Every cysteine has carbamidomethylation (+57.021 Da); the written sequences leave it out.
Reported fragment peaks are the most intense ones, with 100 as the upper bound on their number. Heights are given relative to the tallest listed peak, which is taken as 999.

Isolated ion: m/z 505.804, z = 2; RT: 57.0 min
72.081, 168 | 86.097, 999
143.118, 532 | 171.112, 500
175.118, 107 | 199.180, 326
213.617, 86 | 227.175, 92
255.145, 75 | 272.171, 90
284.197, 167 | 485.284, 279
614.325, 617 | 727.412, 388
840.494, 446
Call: AVLLEVNPR
Estimated probability: 99%
Modifications: none; Explained intensity: 98%; Bond coverage: 6 of 8; Neutral mass: 1009.593 Da; Order taken from the database: A1-V2, V6-N7
Annotation: 86.097 = imm(L/I); 614.325 = y5; 143.118 = a2; 171.112 = b2; 840.494 = y7; 727.412 = y6; 199.180 = LL-CO internal; 485.284 = y4; 72.081 = imm(V); 284.197 = b3; 175.118 = y1; 227.175 = LL internal; 272.171 = y2; 255.145 = y2-NH3

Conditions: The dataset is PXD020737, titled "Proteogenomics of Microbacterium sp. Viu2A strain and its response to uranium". Sample: Microbacterium sp. Cleavage enzyme: trypsin. What were the spectra measured on? Q Exactive HF.